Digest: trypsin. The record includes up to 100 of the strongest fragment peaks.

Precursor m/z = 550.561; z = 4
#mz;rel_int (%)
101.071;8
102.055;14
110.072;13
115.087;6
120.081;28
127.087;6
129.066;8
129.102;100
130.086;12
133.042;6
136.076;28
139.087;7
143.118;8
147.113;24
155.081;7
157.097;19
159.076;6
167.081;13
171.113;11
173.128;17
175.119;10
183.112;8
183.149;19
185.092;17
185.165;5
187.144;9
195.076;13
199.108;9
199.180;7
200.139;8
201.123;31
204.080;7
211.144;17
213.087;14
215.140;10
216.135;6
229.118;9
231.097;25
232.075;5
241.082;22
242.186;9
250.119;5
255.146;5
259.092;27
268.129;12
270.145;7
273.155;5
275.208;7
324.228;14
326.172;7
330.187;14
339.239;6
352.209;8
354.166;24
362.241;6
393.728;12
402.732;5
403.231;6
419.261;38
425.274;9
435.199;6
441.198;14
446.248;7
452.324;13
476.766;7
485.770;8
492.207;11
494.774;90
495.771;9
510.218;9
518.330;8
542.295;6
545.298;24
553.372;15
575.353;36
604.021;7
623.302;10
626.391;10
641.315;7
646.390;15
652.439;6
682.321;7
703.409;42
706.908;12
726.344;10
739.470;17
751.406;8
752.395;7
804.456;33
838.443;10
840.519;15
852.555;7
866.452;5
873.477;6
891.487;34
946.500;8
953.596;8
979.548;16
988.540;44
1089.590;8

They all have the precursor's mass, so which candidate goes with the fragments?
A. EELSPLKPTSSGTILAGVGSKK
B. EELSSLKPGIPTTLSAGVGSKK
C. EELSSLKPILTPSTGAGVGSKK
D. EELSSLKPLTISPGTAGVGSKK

Candidate C.

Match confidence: very strong, 99%
Fragment annotation: 101.071 internal-GA-CO; 102.055 a1; 129.066 internal-GA; 129.102 y1-H2O; 130.086 y1-NH3; 147.113 y1; 157.097 internal-GV; 159.076 internal-TG; 167.081 internal-PS-H2O; 171.113 internal-TP-CO; 173.128 internal-LS-CO; 183.112 internal-LS-H2O; 183.149 internal-PI-CO; 185.092 internal-PS; 187.144 internal-LT-CO; 199.108 internal-TP; 201.123 internal-LS; 211.144 internal-PI; 215.140 internal-LT; 216.135 y7^3; 231.097 a2; 241.082 b2-H2O; 242.186 internal-LK; 255.146 internal-GSK-H2O; 259.092 b2; 273.155 internal-GSK; 275.208 y2; 324.228 internal-PIL; 330.187 y11^3; 339.239 internal-LKP; 352.209 y8^2; 354.166 b3-H2O; 362.241 y3; 393.728 y9-H2O^2; 402.732 y9^2; 403.231 y9^2 M+1; 419.261 y4; 425.274 internal-PILT; 441.198 b4-H2O; 446.248 y10^2; 452.324 internal-LKPI; 485.770 y11-H2O^2; 494.774 y11^2; 518.330 y5; 545.298 y12^2; 575.353 y6; 641.315 b6-H2O; 646.390 y7; 703.409 y8; 706.908 y15^2; 804.456 y9; 873.477 y10-H2O; 891.487 y10; 979.548 b9-H2O; 988.540 y11; 1089.590 y12